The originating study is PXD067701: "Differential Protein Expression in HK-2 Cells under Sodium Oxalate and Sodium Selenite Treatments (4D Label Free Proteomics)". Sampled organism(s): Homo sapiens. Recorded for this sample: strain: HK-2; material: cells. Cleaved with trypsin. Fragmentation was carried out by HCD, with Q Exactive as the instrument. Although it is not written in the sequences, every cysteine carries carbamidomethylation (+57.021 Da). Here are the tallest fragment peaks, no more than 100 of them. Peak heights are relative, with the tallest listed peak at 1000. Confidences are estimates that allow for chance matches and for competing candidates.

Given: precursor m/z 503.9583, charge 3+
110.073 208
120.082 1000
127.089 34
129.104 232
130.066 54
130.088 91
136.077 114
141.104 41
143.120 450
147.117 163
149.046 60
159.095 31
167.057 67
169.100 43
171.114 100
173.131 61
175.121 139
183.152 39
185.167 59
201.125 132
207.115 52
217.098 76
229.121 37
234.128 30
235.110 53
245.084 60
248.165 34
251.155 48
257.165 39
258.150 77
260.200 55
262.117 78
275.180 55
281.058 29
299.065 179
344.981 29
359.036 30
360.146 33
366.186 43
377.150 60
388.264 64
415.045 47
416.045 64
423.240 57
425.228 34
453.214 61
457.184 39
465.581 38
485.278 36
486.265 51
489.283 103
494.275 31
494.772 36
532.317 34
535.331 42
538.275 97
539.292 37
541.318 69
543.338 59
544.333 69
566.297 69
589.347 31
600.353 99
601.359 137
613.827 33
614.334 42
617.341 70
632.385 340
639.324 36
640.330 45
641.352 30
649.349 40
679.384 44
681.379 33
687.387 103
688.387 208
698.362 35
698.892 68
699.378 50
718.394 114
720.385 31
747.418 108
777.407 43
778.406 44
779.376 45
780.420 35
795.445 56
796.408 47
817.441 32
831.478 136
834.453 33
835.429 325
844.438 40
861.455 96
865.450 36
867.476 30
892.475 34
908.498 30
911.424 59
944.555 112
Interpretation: LSDLHLLTQSQVR (secure, 99%)
Formula: C65H112N20O21
Precursor mass error: +14.5 ppm
Backbone bonds with an ion: 9 of 12
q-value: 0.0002
From protein: Neural cell adhesion molecule L1 (L1CAM, P32004)
Organism: Homo sapiens
Measured neutral mass: 1508.853 Da
Specificity: one end was not made by the enzyme
Annotated peaks: imm H (110.073); a2 (173.131); y1 (175.121); b2 (201.125); y2-NH3 (257.165); y4 (489.283); y9-H2O^2+ (532.317); y9^2+ (541.318); b5 (566.297); y10-NH3^2+ (589.347); y5 (617.341); b6 (679.384); y12^2+ (698.892); y6 (718.394); y7 (831.478); y8 (944.555)